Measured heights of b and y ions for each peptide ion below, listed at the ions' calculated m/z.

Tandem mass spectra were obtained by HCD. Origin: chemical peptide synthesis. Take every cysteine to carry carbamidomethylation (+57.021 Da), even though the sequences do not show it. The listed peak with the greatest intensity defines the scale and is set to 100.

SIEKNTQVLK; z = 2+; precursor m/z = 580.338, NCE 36
```text
* [147.113,97.66] y1
* [201.123,88.38] b2
* [260.197,65.48] y2
* [330.166,5.90] b3
* [359.265,20.19] y3
* [401.209,7.13] b7^2
* [415.758,16.35] y7^2
* [480.280,14.97] y8^2
* [487.324,13.22] y4
* [536.822,5.69] y9^2
* [572.304,20.43] b5
* [588.372,25.81] y5
* [673.352,20.47] b6
* [702.414,89.11] y6
* [801.410,40.92] b7
* [830.509,72.31] y7
* [900.479,25.83] b8
* [959.552,100.00] y8
```

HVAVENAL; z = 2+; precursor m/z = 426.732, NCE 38
```text
* [132.102,52.20] y1
* [203.139,12.55] y2
* [237.135,100.00] b2
* [268.645,0.87] b5^2
* [308.172,73.39] b3
* [361.185,0.48] b7^2
* [407.240,87.26] b4
* [536.283,41.46] b5
* [650.326,17.71] b6
* [721.363,2.17] b7
```

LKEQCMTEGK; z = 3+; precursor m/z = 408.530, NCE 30
```text
* [147.113,66.46] y1
* [204.134,100.00] y2
* [242.186,9.56] b2
* [330.163,11.68] b5^2
* [333.177,31.91] y3
* [434.225,90.62] y4
* [555.750,64.99] y9^2
* [565.265,28.34] y5
* [659.318,13.73] b5
* [725.296,13.94] y6
* [853.354,10.54] y7
* [982.397,10.81] y8
```

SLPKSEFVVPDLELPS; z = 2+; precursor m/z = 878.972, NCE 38
```text
* [106.050,0.21] y1
* [201.123,4.17] b2
* [203.103,100.00] y2
* [298.176,6.27] b3
* [316.187,5.94] y3
* [426.271,0.87] b4
* [444.745,0.43] b8^2
* [494.279,0.29] b9^2
* [513.303,1.88] b5
* [558.313,0.18] y5
* [642.346,2.97] b6
* [789.414,3.33] b7
* [888.483,5.92] b8
* [987.551,8.15] b9
* [1084.604,0.27] b10
* [1199.631,1.99] b11
* [1312.715,0.32] b12
* [1441.757,0.49] b13
```

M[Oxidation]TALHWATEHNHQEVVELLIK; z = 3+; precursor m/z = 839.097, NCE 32
```text
* [147.113,89.06] y1
* [249.090,67.97] b2
* [260.197,67.68] y2
* [320.127,33.23] b3
* [373.281,31.20] y3
* [433.212,16.83] b4
* [486.365,18.71] y4
* [570.270,29.59] b5
* [604.356,11.93] y10^2
* [615.408,9.98] y5
* [714.476,7.02] y6
* [723.323,11.53] b12^2
* [729.907,12.34] y12^2
* [756.350,11.57] b6
* [787.352,31.76] b13^2
* [794.428,7.38] y13^2
* [813.544,6.90] y7
* [827.387,15.09] b7
* [851.873,48.22] b14^2
* [880.471,14.07] y15^2
* [901.407,41.06] b15^2
* [942.587,13.44] y8
* [950.942,39.23] b16^2
* [973.510,33.18] y16^2
* [1015.463,100.00] b17^2
* [1042.040,25.56] y17^2
* [1070.646,23.46] y9
* [1072.005,47.85] b18^2
* [1098.582,9.51] y18^2
* [1128.547,11.58] b19^2
* [1134.100,10.57] y19^2
* [1207.704,11.09] y10
* [1321.747,7.75] y11
```

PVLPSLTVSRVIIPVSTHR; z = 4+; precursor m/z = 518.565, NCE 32
```text
* [175.119,38.23] y1
* [197.128,100.00] b2
* [207.116,3.61] y3^2
* [250.632,2.73] y4^2
* [310.213,42.94] b3
* [312.178,9.58] y2
* [348.693,49.41] y6^2
* [413.226,21.03] y3
* [494.297,8.06] b5
* [500.258,97.90] y4
* [525.819,9.75] b10^2
* [575.353,62.01] b11^2
* [588.016,13.90] y16^3
* [589.362,3.18] y10^2
* [599.326,28.88] y5
* [607.381,2.58] b6
* [631.895,48.80] b12^2
* [632.878,19.90] y11^2
* [682.412,14.28] y12^2
* [688.437,17.11] b13^2
* [696.379,91.16] y6
* [732.936,22.64] y13^2
* [789.478,16.03] y14^2
* [809.463,6.90] y7
* [832.994,29.59] y15^2
* [881.520,10.96] y16^2
* [1149.699,3.20] b11
* [1262.783,3.63] b12
```

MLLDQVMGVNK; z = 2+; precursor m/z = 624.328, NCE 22
```text
* [147.113,4.65] y1
* [245.132,82.62] b2
* [261.156,24.91] y2
* [358.216,18.92] b3
* [360.224,2.99] y3
* [388.210,1.86] y7^2
* [417.246,27.59] y4
* [445.724,0.77] y8^2
* [473.243,10.60] b4
* [502.266,26.56] y9^2
* [548.286,29.81] y5
* [558.808,13.77] y10^2
* [601.301,6.70] b5
* [647.354,16.98] y6
* [700.370,13.24] b6
* [775.413,18.51] y7
* [831.410,9.06] b7
* [888.432,3.00] b8
* [890.440,59.13] y8
* [987.500,11.93] b9
* [1003.524,100.00] y9
* [1101.543,2.63] b10
* [1116.608,9.25] y10
```

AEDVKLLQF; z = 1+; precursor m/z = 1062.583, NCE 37
```text
* [201.087,27.05] b2
* [294.145,2.20] y2
* [316.114,100.00] b3
* [415.182,14.93] b4
* [543.277,3.39] b5
* [656.361,27.29] b6
* [769.445,4.71] b7
```

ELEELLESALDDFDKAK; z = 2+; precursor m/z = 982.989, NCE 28
```text
* [147.113,10.56] y1
* [218.150,17.65] y2
* [243.134,24.74] b2
* [346.245,23.12] y3
* [372.177,46.88] b3
* [461.272,11.94] y4
* [501.219,55.03] b4
* [608.340,27.08] y5
* [614.303,72.56] b5
* [676.341,7.32] y12^2
* [723.367,32.79] y6
* [727.387,38.18] b6
* [732.883,15.28] y13^2
* [797.404,22.85] y14^2
* [838.394,42.33] y7
* [856.430,24.46] b7
* [861.925,36.77] y15^2
* [874.417,0.64] b15^2
* [909.936,0.87] b16^2
* [918.467,8.60] y16^2
* [943.462,11.91] b8
* [951.478,45.02] y8
* [1014.499,8.79] b9
* [1022.515,49.63] y9
* [1109.547,100.00] y10
* [1127.583,4.50] b10
* [1238.590,98.78] y11
* [1242.610,2.83] b11
* [1351.674,74.12] y12
* [1357.637,3.07] b12
* [1464.758,18.79] y13
* [1593.801,6.94] y14
* [1619.732,1.87] b14
* [1722.843,2.80] y15
* [1818.864,2.47] b16
```

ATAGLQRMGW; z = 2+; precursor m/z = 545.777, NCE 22
```text
* [173.092,33.20] b2
* [205.097,38.01] y1
* [244.129,1.81] b3
* [262.119,25.71] y2
* [301.151,15.30] b4
* [339.163,0.71] y5^2
* [349.701,1.51] b7^2
* [393.159,11.48] y3
* [395.705,4.46] y6^2
* [414.235,20.03] b5
* [424.216,5.93] y7^2
* [443.732,4.39] b9^2
* [459.734,100.00] y8^2
* [510.258,26.90] y9^2
* [542.293,8.12] b6
* [549.260,32.69] y4
* [677.319,70.21] y5
* [698.394,13.89] b7
* [790.403,19.02] y6
* [829.435,21.89] b8
* [847.424,60.21] y7
* [886.456,23.17] b9
* [918.461,58.11] y8
* [1019.509,2.00] y9
```

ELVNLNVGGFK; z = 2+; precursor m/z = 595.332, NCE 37
```text
* [147.113,43.75] y1
* [243.134,66.70] b2
* [254.150,11.06] y5^2
* [294.181,19.97] y2
* [351.203,23.38] y3
* [408.224,100.00] y4
* [507.293,43.90] y5
* [621.336,57.52] y6
* [734.420,42.90] y7
* [848.462,66.36] y8
* [947.531,25.22] y9
```

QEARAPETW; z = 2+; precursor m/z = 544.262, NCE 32
```text
* [205.097,100.00] y1
* [258.108,8.43] b2
* [278.646,1.31] b5^2
* [306.145,77.10] y2
* [327.172,1.91] b6^2
* [329.146,1.87] b3
* [391.693,2.69] b7^2
* [442.217,18.37] b8^2
* [485.247,9.17] b4
* [532.240,9.82] y4
* [556.284,12.83] b5
* [603.277,2.88] y5
* [653.337,3.18] b6
* [759.378,8.25] y6
* [782.379,65.28] b7
* [830.416,54.74] y7
* [883.427,43.24] b8
* [959.458,15.65] y8
```

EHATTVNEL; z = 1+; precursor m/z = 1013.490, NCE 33
```text
* [267.109,87.60] b2
* [338.146,100.00] b3
* [375.187,12.02] y3
* [439.194,46.04] b4
* [540.241,26.29] b5
* [575.304,8.76] y5
* [639.310,35.77] b6
* [753.353,15.69] b7
* [882.395,26.20] b8
* [884.447,7.52] y8
```

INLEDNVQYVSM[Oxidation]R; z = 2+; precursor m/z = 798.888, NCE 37
```text
* [175.119,13.84] y1
* [228.134,100.00] b2
* [322.154,2.93] y2
* [341.218,11.07] b3
* [409.186,21.78] y3
* [470.261,1.59] b4
* [508.255,12.85] y4
* [564.261,0.34] y9^2
* [585.288,1.81] b5
* [671.318,15.12] y5
* [685.324,2.67] y11^2
* [699.331,1.47] b6
* [798.399,1.88] b7
* [799.377,18.98] y6
* [898.445,4.04] y7
* [1012.488,4.71] y8
* [1127.515,6.50] y9
* [1256.558,4.78] y10
* [1369.642,1.41] y11
* [1483.685,0.36] y12
```